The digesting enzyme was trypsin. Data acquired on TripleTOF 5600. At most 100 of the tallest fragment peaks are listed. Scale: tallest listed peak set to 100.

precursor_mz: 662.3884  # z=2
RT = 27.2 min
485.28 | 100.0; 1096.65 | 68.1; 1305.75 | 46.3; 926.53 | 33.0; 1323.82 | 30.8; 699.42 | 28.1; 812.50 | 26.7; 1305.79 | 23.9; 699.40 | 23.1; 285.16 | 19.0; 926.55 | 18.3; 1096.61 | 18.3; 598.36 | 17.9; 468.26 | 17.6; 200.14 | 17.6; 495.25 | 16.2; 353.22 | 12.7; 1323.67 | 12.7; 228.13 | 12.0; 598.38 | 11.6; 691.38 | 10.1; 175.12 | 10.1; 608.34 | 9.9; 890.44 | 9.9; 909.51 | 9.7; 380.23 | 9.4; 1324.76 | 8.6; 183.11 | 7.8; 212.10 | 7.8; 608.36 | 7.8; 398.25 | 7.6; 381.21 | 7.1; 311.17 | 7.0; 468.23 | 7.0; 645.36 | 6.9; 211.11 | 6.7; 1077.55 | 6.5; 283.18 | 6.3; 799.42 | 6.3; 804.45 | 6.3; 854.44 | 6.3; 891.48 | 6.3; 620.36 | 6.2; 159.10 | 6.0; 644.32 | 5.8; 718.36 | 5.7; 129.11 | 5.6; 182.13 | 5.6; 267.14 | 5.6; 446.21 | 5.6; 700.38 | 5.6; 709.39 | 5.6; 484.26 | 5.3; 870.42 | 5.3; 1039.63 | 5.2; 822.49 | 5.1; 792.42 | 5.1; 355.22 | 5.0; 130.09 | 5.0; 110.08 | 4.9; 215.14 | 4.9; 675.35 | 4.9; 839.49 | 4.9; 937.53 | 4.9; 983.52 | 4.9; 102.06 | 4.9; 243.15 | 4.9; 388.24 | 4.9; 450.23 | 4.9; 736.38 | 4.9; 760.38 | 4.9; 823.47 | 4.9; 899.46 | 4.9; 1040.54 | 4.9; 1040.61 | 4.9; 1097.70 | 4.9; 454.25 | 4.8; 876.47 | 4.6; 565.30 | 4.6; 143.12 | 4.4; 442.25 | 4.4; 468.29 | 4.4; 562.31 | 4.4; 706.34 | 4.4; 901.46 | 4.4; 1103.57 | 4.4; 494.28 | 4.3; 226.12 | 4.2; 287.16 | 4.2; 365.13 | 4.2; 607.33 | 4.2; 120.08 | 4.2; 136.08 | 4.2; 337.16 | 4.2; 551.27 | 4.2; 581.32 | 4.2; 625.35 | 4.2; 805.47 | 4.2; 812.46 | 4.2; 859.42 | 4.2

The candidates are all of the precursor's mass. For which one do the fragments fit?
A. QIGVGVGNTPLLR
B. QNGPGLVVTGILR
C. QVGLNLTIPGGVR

C (QVGLNLTIPGGVR).

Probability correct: 0.99
Fragment assignments: 175.12 y1 | 388.24 y4 | 485.28 y5 | 598.36 y6 | 699.42 y7 | 812.50 y8 | 926.55 y9 | 1039.63 y10 | 1096.65 y11 | 228.13 b2 | 285.16 b3 | 839.49 b8 | 468.26 y5-NH3 | 909.51 y9-NH3 | 211.11 b2-NH3 | 267.14 b3-H2O | 380.23 b4-H2O | 381.21 b4-NH3 | 494.28 b5-H2O | 495.25 b5-NH3 | 608.34 b6-NH3 | 709.39 b7-NH3 | 822.49 b8-NH3 | 200.14 a2 | 212.10 int PGG | 215.14 int LT | 311.17 int PGGV